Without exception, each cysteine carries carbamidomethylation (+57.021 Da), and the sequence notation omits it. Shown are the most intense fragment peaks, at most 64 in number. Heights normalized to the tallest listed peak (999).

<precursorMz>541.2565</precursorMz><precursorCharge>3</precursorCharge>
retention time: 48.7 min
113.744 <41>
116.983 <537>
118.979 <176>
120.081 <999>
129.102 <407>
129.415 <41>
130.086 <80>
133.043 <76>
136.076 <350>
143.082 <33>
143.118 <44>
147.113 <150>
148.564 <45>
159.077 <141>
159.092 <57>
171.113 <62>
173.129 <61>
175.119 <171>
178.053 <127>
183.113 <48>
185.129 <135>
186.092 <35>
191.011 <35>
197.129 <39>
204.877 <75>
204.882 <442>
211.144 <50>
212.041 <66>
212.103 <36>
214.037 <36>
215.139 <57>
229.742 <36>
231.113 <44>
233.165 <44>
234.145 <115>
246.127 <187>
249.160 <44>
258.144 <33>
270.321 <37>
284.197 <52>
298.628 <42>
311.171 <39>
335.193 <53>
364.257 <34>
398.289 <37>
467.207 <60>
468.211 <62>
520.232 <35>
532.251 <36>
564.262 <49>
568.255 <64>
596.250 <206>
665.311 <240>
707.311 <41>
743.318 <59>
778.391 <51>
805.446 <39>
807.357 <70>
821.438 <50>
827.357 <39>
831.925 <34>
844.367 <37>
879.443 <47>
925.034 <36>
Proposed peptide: RYM[+15.9949]EFTLTNDTSK
Certainty: 0.99
Other possibilities: none close
Modified residues: oxidation on M3
Elemental formula: C69H108N18O25S
Monoisotopic mass: 1620.7454 Da
Precursor error: +1.4 ppm
Backbone bonds with an ion: 9 of 12
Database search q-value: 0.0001
Precursor neutral mass: 1620.748 Da
Residues the ladder does not order: R1-M3, N9-D10
Ions assigned:
y1 147.113
y2 234.145
y3 335.193
y5 564.262
y6 665.311
y7 778.391
y8 879.443
b3 467.207
b4 596.250
b4^2+ 298.628
b5 743.318
b6 844.367
y1-H2O 129.102
y1-NH3 130.086
b4-CH4SO 532.251
a4 568.255
imm F 120.081
imm Y 136.076

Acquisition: The peptides result from digestion with trypsin. The mass spectrometer used for acquisition was Q Exactive.